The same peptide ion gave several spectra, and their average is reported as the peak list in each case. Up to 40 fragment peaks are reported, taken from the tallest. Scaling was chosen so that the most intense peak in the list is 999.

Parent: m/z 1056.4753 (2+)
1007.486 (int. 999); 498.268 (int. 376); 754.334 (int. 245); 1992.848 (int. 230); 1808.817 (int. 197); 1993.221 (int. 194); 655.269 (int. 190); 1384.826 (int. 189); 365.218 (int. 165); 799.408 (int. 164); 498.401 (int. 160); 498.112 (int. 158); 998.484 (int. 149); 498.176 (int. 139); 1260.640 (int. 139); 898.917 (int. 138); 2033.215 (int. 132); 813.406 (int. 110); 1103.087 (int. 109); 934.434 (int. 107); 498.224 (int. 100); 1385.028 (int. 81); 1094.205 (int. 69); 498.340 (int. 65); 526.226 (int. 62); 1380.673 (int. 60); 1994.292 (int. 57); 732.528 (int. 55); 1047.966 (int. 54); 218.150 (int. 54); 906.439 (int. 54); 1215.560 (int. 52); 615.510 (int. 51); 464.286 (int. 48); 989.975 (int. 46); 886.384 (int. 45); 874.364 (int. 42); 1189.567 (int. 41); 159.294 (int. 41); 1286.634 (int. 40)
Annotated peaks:
  218.15 y(2) +AK
  365.22 y(3) +F
  464.29 y(4) +V
  526.23 b(5)
  655.27 b(6) +E
  754.33 b(7) +V
  1215.56 b(11)
  874.36 b(15)^2
  498.22 a(5)
  1007.49 p-H3PO4^2
  1047.97 p-NH3^2
Candidates, best first:
1. TTGEHEVSFQVH[Phospho]SEVFAK (90%)
Theoretical neutral mass: 2110.9361 Da
Intensity explained: 37%
Bonds covered: 7 of 17
Protein: Large ribosomal subunit protein bL9 (rplI, P0A7R1)
Protein positions: 124-141
Residues whose order the peaks leave open: T1-H5, S8-V11, H12-E14, A17-K18

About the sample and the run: The sample analysed here came from Escherichia coli. Note that fragmentation was by HCD.